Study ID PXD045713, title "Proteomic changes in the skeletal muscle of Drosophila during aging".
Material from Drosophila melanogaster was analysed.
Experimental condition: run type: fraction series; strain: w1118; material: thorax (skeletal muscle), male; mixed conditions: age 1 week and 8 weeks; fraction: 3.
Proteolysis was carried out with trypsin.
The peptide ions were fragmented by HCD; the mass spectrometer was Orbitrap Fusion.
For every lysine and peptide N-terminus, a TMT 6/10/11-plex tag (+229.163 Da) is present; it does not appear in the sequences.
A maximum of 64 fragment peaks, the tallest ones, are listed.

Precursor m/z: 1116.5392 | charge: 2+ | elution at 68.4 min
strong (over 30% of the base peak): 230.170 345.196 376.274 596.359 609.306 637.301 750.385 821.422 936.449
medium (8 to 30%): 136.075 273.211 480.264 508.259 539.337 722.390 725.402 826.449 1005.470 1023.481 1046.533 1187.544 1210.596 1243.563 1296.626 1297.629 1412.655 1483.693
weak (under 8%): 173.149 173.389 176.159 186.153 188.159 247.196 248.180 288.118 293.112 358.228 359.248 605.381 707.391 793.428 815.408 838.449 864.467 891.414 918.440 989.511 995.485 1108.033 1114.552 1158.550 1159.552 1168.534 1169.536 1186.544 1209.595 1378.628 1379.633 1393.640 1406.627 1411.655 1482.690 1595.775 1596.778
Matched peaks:
- 376.274: y1
- 539.337: y2
- 596.359: y3
- 725.402: y4
- 826.449: y5
- 989.511: y6
- 1046.533: y7
- 1209.595: y8
- 1296.626: y9
- 1411.655: y10
- 1482.690: y11
- 1595.775: y12
- 345.196: b1
- 508.259: b2
- 637.301: b3
- 750.385: b4
- 821.422: b5
- 936.449: b6
- 1023.481: b7
- 1186.544: b8
- 1243.563: b9
- 1406.627: b10
- 359.248: y1-NH3
- 707.391: y4-H2O
- 1393.640: y10-H2O
- 918.440: b6-H2O
- 1005.470: b7-H2O
- 1168.534: b8-H2O
- 480.264: a2
- 609.306: a3
- 722.390: a4
- 793.428: a5
- 995.485: a7
- 1158.550: a8
- 1378.628: a10
- 1108.033: parent-NH3 2+
- 288.118: int TEG
- 293.112: int YE
- 136.075: imm. Y
- 230.170: whole tag
- 1169.536: b8-H2O isotope
- 1187.544: b8 isotope
- 1210.596: y8 isotope
- 1297.629: y9 isotope
- 1379.633: a10 isotope
- 1412.655: y10 isotope
- 1483.693: y11 isotope
- 1596.778: y12 isotope
Match: DYELADSYGYTEGYK - high, 99%
Elemental formula: C96[13C]8H148N18[15N]2O34; Monoisotopic mass: 2231.0676 Da; Matched intensity: 92%; Bond coverage: 14 of 14; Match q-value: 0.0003; Taxon: Drosophila melanogaster; Measured neutral mass: 2231.064 Da; Stretches of unproven order: none